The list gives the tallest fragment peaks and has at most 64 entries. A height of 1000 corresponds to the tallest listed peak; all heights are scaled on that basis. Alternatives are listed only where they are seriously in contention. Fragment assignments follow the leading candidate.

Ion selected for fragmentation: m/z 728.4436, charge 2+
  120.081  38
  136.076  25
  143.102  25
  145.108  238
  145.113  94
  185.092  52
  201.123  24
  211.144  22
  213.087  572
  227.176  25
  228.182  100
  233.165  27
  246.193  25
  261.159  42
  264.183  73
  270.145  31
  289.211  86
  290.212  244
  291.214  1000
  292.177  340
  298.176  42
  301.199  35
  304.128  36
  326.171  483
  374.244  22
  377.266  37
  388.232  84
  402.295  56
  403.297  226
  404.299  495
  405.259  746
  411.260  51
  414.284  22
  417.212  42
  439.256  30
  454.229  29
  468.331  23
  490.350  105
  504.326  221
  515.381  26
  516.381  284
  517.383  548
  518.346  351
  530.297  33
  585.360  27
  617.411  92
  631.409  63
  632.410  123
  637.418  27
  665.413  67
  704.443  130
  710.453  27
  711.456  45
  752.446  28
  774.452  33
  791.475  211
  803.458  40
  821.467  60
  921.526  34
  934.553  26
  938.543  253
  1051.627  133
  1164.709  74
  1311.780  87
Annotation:
- y1, 291.214
- y3, 504.326
- y4, 617.411
- y5, 704.443
- y6, 791.475
- y7, 938.543
- y9, 1164.709
- b1, 292.177
- b2, 405.259
- b3, 518.346
- b4, 665.413
- b5, 752.446
- b8, 1051.627
- y2-NH3, 388.232
- y6-NH3, 774.452
- b6-H2O, 821.467
- b7-H2O, 934.553
- a1, 264.183
- a2, 377.266
- a3, 490.350
- a4, 637.418
- int SL, 201.123
- int LL, 227.176
- int LF-CO, 233.165
- int LF, 261.159
- int LLF, 374.244
- imm(F), 120.081
- whole tag, 145.108
Peptide: (itraq4)-FLLFSSLVNK(itraq4) (99%)
Formula: C65[13C]6H114N14[15N]2O16
Calculated mass: 1454.8741 Da
Precursor error: -1.0 ppm
Bonds covered: 9 of 9
Source protein: BOS complex subunit NOMO1 (Nomo1, Q6GQT9)
Position in protein: 227-236
Species: Mus musculus
Order not shown by the fragments: none

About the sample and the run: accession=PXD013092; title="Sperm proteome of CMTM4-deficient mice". Sample: Mus musculus. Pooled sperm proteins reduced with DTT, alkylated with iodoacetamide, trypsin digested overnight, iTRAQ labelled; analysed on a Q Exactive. Conditions of this sample: material: sperm; itraq mix: Cmtm4 knockout and wild type. The proteins were cleaved with trypsin. Acquisition was done on Q Exactive.